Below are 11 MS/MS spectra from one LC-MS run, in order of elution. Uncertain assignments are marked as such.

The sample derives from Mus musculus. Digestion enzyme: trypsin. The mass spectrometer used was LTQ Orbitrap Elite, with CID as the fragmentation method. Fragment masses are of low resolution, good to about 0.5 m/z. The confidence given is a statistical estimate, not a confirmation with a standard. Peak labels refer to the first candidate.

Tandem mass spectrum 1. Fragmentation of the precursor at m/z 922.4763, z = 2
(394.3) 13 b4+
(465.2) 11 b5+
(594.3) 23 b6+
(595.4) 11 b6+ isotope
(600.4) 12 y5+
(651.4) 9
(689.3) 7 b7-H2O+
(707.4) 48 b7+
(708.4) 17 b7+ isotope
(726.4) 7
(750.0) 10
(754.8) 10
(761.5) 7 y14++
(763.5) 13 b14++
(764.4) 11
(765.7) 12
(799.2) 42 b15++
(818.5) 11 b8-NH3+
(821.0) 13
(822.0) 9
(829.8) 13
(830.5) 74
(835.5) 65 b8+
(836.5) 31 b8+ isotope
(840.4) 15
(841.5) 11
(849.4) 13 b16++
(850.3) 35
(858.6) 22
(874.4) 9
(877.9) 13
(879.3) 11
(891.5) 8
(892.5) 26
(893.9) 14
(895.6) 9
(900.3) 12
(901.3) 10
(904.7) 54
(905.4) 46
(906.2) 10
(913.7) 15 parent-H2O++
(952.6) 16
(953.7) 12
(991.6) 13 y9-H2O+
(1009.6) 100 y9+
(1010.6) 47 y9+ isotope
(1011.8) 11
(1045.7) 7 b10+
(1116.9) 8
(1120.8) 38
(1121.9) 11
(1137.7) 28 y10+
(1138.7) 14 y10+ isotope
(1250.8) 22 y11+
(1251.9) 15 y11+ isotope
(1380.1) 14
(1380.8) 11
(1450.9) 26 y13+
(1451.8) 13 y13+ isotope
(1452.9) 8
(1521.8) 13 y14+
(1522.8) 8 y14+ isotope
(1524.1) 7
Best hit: GQHAAEIQPLAQSH[+57.0215]ATK 0.70

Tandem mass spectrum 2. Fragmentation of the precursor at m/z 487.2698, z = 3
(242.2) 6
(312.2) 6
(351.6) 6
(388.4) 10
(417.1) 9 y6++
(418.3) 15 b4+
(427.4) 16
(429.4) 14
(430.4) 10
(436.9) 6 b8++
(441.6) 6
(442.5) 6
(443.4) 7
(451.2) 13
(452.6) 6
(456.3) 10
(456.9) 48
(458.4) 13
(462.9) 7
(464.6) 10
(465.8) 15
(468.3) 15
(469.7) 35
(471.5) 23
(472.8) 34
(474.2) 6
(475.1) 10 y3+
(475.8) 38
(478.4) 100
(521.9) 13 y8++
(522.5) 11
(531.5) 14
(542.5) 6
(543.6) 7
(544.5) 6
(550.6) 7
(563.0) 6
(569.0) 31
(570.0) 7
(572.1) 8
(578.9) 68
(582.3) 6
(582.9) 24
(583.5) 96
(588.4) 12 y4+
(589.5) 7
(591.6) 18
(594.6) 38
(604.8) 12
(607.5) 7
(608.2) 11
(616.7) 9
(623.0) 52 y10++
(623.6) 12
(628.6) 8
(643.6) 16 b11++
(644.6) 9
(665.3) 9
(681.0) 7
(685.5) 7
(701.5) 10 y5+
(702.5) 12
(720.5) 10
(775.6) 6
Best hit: SKSDPIMLLK[+57.0215]DR 0.30; [+57.0215]-SKSDPIMLLKDR 0.15; SK[+57.0215]SDPIMLLKDR 0.10; SKSDPIMLLKD[+57.0215]R 0.05
The doubt is over which residue is modified.

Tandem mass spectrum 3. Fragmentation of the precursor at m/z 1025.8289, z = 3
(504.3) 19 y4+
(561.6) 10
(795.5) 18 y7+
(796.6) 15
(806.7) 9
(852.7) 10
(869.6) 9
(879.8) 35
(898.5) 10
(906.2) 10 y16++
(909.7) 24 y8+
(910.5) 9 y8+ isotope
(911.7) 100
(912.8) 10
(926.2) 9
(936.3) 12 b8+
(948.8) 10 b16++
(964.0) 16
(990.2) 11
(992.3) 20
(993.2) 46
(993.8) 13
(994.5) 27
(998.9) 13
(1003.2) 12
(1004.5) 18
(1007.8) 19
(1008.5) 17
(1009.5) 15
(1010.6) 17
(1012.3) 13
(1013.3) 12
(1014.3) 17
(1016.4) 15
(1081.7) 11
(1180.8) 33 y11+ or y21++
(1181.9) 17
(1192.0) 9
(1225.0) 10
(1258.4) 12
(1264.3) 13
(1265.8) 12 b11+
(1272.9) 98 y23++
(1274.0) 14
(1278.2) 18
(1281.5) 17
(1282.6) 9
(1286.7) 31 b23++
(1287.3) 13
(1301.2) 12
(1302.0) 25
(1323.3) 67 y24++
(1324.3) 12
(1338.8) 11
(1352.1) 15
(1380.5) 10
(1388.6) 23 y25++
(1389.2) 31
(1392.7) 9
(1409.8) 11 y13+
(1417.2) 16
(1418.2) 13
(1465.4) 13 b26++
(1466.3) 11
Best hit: NK[+57.0215]MTPSGYTLDQC[+57.0215]IQTGVDNPGHPFIK 0.15; [+57.0215]-NKMTPSGYTLDQC[+57.0215]IQTGVDNPGHPFIK 0.10; NKM[+57.0215]TPSGYTLDQC[+57.0215]IQTGVDNPGHPFIK 0.05
The doubt is over which residue is modified.

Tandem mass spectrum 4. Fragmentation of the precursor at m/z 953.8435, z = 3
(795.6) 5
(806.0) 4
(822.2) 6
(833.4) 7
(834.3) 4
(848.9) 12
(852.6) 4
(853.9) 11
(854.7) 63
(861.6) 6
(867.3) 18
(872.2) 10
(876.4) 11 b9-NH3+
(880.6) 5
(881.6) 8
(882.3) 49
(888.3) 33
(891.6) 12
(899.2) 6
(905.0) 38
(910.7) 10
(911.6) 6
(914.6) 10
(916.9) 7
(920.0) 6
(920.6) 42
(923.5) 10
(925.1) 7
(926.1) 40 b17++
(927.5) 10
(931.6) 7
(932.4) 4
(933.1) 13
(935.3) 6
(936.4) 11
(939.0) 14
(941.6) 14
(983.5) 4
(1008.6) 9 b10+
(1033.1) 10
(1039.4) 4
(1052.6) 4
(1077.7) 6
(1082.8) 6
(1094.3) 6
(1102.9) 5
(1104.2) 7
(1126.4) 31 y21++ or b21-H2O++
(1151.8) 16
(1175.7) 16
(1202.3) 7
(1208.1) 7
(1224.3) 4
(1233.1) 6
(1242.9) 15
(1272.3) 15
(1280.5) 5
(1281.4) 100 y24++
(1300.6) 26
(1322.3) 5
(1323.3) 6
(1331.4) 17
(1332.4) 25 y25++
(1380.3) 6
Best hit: VPTPNVSVVDLTC[+57.0215]RLAKPASYSAITEA 0.45

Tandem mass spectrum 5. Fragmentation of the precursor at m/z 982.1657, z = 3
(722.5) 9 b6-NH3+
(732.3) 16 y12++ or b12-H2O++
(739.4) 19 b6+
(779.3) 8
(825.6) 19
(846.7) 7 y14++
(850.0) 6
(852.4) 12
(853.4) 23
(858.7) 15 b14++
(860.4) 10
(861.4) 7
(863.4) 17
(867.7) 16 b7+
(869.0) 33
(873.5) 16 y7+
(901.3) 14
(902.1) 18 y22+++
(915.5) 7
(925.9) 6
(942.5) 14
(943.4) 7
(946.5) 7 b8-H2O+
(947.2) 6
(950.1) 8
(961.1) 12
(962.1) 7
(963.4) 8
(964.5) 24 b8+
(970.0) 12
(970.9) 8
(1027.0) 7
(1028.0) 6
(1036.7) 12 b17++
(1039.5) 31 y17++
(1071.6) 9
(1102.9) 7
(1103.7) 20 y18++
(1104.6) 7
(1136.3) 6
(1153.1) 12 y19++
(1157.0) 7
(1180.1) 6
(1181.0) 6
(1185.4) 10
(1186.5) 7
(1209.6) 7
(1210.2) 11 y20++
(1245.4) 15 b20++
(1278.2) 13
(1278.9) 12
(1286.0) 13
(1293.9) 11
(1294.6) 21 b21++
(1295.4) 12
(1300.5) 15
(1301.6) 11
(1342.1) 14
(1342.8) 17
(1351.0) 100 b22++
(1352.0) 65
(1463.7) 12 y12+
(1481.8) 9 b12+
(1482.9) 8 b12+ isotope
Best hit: LQFHNVKPEC[+57.0215]LDAYN[+0.9840]KIC[+57.0215]QEVLPK 0.70; LQFHNVKPEC[+57.0215]LDAYNKIC[+57.0215]QEVLPK selected as M+1 0.10; LQFHNVKPEC[+57.0215]LDAYNKIC[+57.0215]Q[+0.9840]EVLPK 0.05

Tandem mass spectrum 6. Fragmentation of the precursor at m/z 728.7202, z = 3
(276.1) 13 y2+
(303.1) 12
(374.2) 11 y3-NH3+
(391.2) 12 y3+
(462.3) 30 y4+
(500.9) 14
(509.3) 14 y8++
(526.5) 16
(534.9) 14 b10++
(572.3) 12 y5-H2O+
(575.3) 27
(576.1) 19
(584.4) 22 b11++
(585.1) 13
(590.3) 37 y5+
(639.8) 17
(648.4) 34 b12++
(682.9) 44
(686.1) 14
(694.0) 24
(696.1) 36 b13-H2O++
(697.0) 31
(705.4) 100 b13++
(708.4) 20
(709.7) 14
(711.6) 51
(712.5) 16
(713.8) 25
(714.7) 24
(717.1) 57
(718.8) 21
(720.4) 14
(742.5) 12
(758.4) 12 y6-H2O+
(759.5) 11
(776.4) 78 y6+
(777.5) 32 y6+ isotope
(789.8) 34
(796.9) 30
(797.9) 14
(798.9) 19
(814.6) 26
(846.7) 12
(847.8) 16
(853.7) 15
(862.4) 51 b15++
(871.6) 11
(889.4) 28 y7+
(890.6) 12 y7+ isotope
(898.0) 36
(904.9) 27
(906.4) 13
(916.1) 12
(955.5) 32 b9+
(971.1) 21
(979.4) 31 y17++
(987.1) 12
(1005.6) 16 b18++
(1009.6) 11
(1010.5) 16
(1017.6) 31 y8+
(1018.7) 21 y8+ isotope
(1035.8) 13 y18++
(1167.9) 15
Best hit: NLAGKTPTD[+57.0215]LVQLWQADTR 0.30; NLAGK[+57.0215]TPTDLVQLWQADTR 0.25; [+57.0215]-NLAGKTPTDLVQLWQADTR 0.15
The doubt is over which residue is modified.

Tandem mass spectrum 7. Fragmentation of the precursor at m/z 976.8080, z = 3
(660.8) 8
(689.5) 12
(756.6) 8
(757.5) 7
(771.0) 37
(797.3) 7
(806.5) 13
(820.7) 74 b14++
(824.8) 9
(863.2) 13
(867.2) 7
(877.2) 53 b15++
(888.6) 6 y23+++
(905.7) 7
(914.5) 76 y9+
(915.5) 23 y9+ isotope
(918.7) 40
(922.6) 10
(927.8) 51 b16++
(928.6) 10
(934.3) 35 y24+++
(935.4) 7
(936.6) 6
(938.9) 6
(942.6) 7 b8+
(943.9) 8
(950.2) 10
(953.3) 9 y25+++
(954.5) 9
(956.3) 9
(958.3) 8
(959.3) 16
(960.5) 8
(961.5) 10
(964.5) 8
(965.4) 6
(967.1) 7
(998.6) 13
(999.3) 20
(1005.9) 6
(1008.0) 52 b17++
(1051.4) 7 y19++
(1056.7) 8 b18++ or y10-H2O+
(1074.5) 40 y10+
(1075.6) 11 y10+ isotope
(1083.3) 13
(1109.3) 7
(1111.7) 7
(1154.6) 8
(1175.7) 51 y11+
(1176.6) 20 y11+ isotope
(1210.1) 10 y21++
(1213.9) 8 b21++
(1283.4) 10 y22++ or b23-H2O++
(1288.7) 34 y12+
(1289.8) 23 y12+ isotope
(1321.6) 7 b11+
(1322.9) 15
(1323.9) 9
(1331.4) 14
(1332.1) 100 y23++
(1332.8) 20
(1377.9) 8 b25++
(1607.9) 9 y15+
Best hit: AGHPFMWN[+0.9840]EHLGYVLTC[+57.0215]PSNLGTGLR 0.70; AGHPFMWNEHLGYVLTC[+57.0215]PSNLGTGLR selected as M+1 0.05

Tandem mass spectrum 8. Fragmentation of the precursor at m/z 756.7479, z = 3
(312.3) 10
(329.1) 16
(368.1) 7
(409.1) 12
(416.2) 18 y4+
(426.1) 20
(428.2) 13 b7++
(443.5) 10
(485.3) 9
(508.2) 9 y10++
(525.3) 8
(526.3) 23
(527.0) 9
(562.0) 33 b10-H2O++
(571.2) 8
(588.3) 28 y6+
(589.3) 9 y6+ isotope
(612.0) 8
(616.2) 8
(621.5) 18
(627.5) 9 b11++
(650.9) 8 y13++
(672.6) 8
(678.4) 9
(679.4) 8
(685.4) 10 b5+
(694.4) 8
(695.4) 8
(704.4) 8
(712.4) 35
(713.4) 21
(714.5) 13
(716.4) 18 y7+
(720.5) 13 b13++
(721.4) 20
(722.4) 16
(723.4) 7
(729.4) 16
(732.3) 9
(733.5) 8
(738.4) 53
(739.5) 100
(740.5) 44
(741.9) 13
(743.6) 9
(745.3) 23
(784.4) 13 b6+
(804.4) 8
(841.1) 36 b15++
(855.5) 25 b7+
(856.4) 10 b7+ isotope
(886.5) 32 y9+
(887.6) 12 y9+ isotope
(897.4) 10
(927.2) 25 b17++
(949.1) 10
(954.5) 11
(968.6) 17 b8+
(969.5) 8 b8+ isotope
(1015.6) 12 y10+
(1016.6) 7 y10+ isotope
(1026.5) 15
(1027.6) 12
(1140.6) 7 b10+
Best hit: [+57.0215]-REVENVAITALEGLKGDLAGR 0.45; REVE[+57.0215]NVAITALEGLKGDLAGR 0.15; RE[+57.0215]VENVAITALEGLKGDLAGR 0.10
The doubt is over which residue is modified.

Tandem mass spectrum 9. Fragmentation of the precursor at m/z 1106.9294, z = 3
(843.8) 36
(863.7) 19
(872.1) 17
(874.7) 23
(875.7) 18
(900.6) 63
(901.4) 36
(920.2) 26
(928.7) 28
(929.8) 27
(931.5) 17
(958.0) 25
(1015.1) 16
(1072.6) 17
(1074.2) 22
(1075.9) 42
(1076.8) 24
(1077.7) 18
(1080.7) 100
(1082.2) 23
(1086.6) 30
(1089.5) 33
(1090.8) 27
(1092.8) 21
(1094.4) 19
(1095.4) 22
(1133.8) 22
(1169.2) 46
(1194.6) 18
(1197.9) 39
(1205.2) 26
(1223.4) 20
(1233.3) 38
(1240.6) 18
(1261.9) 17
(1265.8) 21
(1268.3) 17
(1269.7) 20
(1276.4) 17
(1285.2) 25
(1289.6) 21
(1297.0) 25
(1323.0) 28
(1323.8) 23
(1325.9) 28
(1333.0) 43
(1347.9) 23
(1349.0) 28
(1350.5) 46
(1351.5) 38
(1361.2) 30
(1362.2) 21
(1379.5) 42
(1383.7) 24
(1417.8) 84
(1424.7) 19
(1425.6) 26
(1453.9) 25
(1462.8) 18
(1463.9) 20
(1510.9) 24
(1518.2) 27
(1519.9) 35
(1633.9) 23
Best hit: no confident match

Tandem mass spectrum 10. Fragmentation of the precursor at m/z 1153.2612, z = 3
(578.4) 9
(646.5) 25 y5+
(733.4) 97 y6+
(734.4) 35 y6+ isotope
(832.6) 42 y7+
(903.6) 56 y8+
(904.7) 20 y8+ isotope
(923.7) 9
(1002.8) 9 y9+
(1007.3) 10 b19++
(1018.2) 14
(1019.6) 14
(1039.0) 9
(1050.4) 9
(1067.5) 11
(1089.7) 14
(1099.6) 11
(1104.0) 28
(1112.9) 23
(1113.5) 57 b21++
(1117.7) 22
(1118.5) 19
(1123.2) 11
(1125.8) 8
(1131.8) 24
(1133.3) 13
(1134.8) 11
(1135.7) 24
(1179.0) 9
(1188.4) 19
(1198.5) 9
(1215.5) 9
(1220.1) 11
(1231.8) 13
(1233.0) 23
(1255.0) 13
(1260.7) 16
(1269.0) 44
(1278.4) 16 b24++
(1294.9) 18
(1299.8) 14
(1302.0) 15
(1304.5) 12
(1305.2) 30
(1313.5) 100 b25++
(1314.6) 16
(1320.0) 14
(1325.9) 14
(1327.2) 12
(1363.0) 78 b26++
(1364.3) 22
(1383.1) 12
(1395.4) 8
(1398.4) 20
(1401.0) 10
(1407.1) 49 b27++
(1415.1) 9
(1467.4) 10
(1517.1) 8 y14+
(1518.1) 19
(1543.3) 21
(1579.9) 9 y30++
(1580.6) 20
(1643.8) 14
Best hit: LK[+58.0055]PPFPADVGVFGC[+57.0215]PTTVANVETVAVSPTIC[+57.0215]R 0.30

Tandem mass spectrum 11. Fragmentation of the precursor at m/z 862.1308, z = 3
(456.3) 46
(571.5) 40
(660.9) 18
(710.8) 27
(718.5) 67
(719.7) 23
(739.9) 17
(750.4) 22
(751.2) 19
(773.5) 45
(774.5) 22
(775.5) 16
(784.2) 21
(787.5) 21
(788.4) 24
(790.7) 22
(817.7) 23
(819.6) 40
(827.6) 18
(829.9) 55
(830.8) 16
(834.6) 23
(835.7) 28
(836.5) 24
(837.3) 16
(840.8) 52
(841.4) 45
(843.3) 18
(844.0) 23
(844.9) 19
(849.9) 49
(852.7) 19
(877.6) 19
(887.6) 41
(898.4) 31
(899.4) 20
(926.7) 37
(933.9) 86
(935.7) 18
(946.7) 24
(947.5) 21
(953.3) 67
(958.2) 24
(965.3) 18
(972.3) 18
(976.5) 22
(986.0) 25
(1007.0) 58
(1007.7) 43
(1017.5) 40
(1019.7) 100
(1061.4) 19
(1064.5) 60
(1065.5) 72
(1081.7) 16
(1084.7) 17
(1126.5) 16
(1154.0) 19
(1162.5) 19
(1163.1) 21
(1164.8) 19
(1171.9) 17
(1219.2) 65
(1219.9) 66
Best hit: unassigned